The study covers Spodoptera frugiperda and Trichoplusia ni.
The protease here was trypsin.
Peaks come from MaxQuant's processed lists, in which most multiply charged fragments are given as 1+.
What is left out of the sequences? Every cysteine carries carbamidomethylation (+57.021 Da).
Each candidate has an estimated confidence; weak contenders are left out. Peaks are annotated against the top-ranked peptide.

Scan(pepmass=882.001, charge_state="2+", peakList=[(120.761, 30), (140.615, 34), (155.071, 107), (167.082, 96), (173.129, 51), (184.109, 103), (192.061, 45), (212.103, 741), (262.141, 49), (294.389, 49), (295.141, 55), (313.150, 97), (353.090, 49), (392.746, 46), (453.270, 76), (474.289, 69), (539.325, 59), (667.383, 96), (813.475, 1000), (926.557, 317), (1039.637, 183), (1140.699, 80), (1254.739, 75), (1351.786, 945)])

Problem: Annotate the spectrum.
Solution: [(262.141, "y2 +DK"), (474.289, "y4 +LV"), (813.475, "y7 +PLE"), (926.557, "y8 +L"), (1039.637, "y9 +L"), (1140.699, "y10 +T"), (1254.739, "y11 +N"), (1351.786, "y12 +P"), (667.383, "y12-H2O++"), (173.129, "a2"), (184.109, "int PN-CO"), (212.103, "int PN"), (295.141, "int PNT-H2O"), (313.150, "int PNT"), (453.270, "int LPLE")]

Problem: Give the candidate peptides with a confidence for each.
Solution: SLPNPNTLLPLELVDK (prob. 99%)

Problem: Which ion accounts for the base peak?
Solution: The peak at m/z 813.475 is assigned to y7, which represents the last 7 residues (PLELVDK), charge 1+.